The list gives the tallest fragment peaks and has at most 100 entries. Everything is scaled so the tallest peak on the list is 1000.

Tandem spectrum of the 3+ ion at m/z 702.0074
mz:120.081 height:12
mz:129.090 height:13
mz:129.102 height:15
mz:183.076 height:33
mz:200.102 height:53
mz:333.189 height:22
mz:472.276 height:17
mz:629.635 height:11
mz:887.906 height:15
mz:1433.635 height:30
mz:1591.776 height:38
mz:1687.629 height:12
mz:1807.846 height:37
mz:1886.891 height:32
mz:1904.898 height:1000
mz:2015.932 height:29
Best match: AQPTDMRALQDFEEPDKL (confidence 0.60)
Neutral mass: 2103.000 Da
Interpreted peaks: F immonium (120.081); b2-NH3 (183.076); b2 (200.102); y4 (472.276); y13 (1591.776); y15 (1807.846); y16-H2O (1886.891); y16 (1904.898); y17-NH3 (2015.932)

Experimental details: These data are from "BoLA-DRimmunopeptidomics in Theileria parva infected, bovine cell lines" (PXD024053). Sample organism: Bos taurus. Undigested sample; no protease applied.